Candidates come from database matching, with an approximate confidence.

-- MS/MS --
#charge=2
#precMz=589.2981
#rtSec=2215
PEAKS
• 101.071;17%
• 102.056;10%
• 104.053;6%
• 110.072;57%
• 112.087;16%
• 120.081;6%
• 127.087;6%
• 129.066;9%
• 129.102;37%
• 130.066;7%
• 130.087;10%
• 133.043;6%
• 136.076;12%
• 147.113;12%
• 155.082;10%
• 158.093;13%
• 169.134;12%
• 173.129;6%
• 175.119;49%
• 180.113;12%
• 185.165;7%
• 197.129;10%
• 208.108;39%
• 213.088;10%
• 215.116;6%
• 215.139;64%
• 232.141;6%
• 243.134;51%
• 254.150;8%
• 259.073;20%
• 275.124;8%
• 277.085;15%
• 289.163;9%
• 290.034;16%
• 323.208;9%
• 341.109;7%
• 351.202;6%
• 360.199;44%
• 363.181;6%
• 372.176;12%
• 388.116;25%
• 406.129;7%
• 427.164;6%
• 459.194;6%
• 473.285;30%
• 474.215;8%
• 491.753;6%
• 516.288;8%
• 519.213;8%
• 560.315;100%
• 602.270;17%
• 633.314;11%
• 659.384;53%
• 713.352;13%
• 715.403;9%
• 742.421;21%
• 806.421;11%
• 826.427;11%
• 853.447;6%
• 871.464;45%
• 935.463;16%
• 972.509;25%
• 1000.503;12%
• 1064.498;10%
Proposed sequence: IEEM[Oxidation]VSIANR [near certain]
Modifications: oxidation on M4
Precursor error: +0.7 ppm
Matched intensity: 57%
Bonds covered: 9 of 9
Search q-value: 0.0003
Measured neutral mass: 1176.582 Da
Stretches of unproven order: none
Ions assigned: {"175.119": "y1", "289.163": "y2", "360.199": "y3", "473.285": "y4", "560.315": "y5", "659.384": "y6", "806.421": "y7", "935.463": "y8", "1064.498": "y9", "243.134": "b2", "372.176": "b3", "519.213": "b4", "158.093": "y1-NH3", "742.421": "y7-CH4SO", "871.464": "y8-CH4SO", "1000.503": "y9-CH4SO", "215.139": "a2", "259.073": "int EM[Oxidation]-H2O", "277.085": "int EM[Oxidation]", "388.116": "int EEM[Oxidation]-H2O", "406.129": "int EEM[Oxidation]", "102.056": "imm E", "104.053": "imm M", "112.087": "imm R-NH3"}

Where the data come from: Digestion protease: trypsin. For these measurements the instrument was Q Exactive HF and fragmentation was done by HCD.